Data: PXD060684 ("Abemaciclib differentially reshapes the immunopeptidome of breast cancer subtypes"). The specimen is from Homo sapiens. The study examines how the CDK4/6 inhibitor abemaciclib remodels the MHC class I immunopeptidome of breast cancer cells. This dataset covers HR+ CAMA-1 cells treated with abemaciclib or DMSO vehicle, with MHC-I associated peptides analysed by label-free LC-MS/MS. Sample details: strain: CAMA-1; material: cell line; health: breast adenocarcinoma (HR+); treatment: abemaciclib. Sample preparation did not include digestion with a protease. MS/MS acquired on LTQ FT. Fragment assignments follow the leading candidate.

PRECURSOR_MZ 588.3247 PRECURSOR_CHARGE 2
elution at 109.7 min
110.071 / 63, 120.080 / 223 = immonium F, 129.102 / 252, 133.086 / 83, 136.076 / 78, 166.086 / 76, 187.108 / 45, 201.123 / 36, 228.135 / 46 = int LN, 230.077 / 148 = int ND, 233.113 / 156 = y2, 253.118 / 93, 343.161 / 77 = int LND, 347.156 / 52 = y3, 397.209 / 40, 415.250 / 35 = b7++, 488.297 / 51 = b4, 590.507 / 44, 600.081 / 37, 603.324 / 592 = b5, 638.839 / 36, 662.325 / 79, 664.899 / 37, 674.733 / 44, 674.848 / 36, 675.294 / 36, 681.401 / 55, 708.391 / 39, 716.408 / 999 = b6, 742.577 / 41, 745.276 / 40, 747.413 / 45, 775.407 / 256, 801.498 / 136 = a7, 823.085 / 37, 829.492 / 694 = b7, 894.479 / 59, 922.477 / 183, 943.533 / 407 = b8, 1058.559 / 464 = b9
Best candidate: RLFADILNDV
Certainty: 99%
Modifications: none | Monoisotopic mass: 1174.6346 Da | Error: +0.2 ppm | Share of listed intensity explained: 69% | Cleavages seen: 6 of 9 | Source protein: RUS family member 1 (RUSF1, Q96GQ5) | Organism: Homo sapiens